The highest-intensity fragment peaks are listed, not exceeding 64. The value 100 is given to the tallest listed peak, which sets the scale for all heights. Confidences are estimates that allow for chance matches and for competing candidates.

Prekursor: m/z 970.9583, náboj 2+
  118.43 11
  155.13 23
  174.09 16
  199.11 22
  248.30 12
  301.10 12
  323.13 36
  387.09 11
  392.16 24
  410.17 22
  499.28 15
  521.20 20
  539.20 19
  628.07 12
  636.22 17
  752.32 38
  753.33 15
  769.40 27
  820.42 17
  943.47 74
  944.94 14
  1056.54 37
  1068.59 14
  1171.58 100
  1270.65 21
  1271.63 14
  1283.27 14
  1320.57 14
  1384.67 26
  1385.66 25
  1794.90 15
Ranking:
- EPNSENVDISSGGGVTGWK(+8) | fairly confident, 90%
Formula: C75[13C]6H125N21[15N]2O32; Precursor mass error: +0.9 ppm; Matched intensity: 63%; Cleavages seen: 8 of 18; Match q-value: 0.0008; Species: Homo sapiens; Precursor neutral mass: 1939.902 Da; Order taken from the database: E1-E5, G12-V15, T16-W18
Explained peaks:
155.13	y1
499.28	y4
769.40	y8
943.47	y10
1056.54	y11
1171.58	y12
1270.65	y13
1384.67	y14
323.13	b3-H2O
410.17	b4-H2O
539.20	b5-H2O
752.32	b7-H2O
199.11	a2

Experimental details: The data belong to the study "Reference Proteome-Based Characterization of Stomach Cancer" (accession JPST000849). Sample source (organism): Homo sapiens. Digestion: trypsin. Fragmentation: HCD; instrument: Q Exactive.